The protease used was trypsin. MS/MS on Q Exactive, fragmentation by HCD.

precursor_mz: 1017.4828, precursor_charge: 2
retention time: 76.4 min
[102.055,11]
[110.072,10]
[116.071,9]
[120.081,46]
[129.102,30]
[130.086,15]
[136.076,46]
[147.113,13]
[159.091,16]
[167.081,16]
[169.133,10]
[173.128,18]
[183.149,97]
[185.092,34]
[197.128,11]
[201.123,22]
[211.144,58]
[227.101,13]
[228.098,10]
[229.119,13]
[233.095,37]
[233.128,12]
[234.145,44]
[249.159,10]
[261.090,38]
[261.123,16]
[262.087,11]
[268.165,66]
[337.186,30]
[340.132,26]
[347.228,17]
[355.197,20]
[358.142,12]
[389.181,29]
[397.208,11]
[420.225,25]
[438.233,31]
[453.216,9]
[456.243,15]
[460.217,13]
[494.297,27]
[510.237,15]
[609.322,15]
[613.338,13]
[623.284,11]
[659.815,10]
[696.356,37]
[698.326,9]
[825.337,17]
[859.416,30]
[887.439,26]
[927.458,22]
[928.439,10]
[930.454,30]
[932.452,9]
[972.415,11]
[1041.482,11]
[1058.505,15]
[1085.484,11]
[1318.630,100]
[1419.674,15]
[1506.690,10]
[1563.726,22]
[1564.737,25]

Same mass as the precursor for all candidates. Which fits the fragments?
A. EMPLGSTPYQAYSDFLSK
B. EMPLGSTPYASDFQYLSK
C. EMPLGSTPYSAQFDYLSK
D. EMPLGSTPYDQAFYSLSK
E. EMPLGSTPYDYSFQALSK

Candidate A.

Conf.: near certain
Fragment ions:
147.113 y1+
234.145 y2+
347.228 y3+
494.297 y4+
609.322 y5+
696.356 y6+
859.416 y7+
930.454 y8+
1058.505 y9+
1318.630 y11+
659.815 y11++
1419.674 y12+
1563.726 y14+
887.439 y16++
261.090 b2+
358.142 b3+
129.102 y1-H2O+
130.086 y1-NH3+
1041.482 y9-NH3+
340.132 b3-H2O+
453.216 b4-H2O+
510.237 b5-H2O+
102.055 a1+
233.095 a2+
173.128 LS-CO internal
183.149 PL-CO internal
201.123 LS internal
211.144 PL internal
233.128 PY-CO internal
261.123 PY internal
268.165 PLG internal
355.197 PLGS internal
389.181 PYQ internal
456.243 PLGST internal
460.217 PYQA internal
623.284 PYQAY internal
120.081 imm(F)
136.076 imm(Y)
1564.737 y14+ iso1